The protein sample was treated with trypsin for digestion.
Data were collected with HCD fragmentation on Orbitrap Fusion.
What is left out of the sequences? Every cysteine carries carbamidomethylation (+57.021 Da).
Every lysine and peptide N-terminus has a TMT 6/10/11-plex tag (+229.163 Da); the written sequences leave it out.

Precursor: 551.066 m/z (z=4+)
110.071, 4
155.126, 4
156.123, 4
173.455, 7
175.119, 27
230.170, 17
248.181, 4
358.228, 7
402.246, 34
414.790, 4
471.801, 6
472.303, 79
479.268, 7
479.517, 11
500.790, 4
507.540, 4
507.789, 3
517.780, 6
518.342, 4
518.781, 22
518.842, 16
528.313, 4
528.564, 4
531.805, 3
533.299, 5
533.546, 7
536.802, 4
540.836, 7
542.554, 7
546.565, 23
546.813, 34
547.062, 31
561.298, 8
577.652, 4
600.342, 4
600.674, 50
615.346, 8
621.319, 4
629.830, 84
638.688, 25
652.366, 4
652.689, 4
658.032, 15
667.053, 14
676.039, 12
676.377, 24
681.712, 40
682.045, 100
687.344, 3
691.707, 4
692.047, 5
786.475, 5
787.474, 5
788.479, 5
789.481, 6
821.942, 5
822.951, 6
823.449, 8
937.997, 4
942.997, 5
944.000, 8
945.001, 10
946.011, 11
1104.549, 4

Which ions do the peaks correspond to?
imm H: 110.071
y1: 175.119
cleaved tag: 230.170
b1: 358.228
y3: 402.246
b3(2+): 414.790
b4(2+): 472.303
y6(2+): 517.780
b5(2+): 540.836
precursor-H2O(4+): 546.565
precursor-NH3(4+): 546.813
precursor-NH3(4+) iso1: 547.062
y7(2+): 561.298
y10(3+): 577.652
b9(3+): 600.674
y11(3+): 615.346
y8-NH3(2+): 621.319
y8(2+): 629.830
b10(3+): 638.688
b11(3+): 676.377
y9(2+): 687.344

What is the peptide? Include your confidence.
#1 QLKDHSCKDNIR	99%

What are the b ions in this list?
b1, b3, b4, b5, b9, b10 and b11.

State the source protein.
EF-hand domain-containing protein 1 (EFHC1, Q5JVL4), residues 569 to 580.